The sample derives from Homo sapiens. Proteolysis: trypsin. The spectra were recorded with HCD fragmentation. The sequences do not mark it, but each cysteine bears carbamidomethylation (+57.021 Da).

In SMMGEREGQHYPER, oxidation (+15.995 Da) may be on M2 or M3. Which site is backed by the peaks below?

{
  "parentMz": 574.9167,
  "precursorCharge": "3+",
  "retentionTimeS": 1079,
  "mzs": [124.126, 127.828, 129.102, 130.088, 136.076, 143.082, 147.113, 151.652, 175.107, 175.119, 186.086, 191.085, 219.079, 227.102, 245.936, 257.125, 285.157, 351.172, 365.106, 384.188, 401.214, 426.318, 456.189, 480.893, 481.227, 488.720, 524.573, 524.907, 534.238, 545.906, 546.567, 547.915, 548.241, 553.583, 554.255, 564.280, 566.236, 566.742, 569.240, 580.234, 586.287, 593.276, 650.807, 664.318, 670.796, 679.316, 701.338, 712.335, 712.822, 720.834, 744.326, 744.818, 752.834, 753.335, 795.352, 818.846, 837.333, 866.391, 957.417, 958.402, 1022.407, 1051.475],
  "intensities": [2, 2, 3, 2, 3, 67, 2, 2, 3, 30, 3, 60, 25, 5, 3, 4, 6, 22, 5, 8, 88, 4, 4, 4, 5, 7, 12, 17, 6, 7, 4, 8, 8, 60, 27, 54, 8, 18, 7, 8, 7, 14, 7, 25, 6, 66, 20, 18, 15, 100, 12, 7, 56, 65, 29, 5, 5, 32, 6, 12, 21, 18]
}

The site is M3, and the peptide is written SMM[Oxidation]GEREGQHYPER. Putting the modification on M3 matches b2 at 219.079 and y12^2+ at 752.834; putting it on M2 does not.

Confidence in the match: high, 99%
Ion assignments: 136.076 immonium Y, 175.119 y1, 186.086 int. GQ, 191.085 a2, 219.079 b2, 227.102 int. PE, 351.172 y5^2+, 384.188 y3-NH3, 401.214 y3, 545.906 y13^3+, 553.583 p-CH4SO^3+, 564.280 y4, 569.240 p-NH3^3+, 580.234 b10^2+, 586.287 y9^2+, 650.807 y10^2+, 670.796 y11-NH3^2+, 679.316 y11^2+, 701.338 y5, 720.834 y12-CH4SO^2+, 744.326 y12-NH3^2+, 752.834 y12^2+, 753.335 y12^2+ M+1, 837.333 b7, 958.402 b9-CH4SO, 1022.407 b9